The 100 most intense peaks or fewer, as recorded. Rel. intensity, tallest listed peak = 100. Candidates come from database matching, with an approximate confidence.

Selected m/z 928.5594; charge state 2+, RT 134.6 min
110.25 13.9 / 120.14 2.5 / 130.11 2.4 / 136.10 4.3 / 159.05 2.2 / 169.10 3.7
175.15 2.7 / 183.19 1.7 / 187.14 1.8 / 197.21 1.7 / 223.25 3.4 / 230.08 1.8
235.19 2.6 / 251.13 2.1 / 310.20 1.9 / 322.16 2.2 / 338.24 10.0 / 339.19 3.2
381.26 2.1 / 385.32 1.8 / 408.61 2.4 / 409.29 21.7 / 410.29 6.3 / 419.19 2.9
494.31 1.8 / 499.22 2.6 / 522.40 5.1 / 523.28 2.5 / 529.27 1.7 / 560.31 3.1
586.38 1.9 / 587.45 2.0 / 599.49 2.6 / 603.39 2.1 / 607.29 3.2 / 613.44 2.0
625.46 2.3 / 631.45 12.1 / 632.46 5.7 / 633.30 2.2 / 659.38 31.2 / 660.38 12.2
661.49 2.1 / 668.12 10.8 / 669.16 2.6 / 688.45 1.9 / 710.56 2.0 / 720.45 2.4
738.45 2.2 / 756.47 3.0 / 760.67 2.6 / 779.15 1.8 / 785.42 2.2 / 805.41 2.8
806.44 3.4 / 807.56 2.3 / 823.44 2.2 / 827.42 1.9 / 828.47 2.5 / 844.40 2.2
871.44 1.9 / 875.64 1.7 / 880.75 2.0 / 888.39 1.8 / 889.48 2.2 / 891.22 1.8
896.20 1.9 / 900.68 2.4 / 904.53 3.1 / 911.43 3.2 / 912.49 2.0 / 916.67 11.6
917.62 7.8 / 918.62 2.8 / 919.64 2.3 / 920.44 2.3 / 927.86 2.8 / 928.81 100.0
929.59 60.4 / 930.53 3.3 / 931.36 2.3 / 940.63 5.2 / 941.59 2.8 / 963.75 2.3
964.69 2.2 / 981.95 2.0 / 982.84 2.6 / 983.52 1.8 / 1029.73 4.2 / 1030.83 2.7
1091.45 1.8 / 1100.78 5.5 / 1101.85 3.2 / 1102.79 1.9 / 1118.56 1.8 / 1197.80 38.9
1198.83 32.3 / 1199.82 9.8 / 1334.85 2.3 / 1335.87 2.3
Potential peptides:
  (-17.03)-QLLALHPALPVLFLTAR - 0.99
Modified residues: cyclisation to pyroglutamate on the N-terminus
Elemental formula: C90H146N22O20
Monoisotopic mass: 1855.1084 Da
Mass error: -2.2 ppm
Bonds covered: 10 of 16
Order not shown by the fragments: Q1-L3, P10-V11, F13-A16
Peak annotations: y1 175.15, y5 607.29, y6 720.45, y8 916.67, y9 1029.73, y10 1100.78, y11 1197.80, y12 1334.85, y12^2 668.12, b3 338.24, b4 409.29, b5 522.40, b6 659.38, b7 756.47, b9 940.63, b7-18 738.45, a2 197.21, a3 310.20, a4 381.26, a5 494.31, a6 631.45, H immonium 110.25, F immonium 120.14, b4 iso1 410.29, b6 iso1 660.38, y8 iso1 917.62, b9 iso1 941.59, y9 iso1 1030.83, y10 iso1 1101.85, y11 iso1 1198.83, y12 iso1 1335.87

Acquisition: Digestion of the proteins employed trypsin. Data were collected with HCD fragmentation on Orbitrap Fusion. Fragment masses are of low resolution, good to about 0.5 m/z.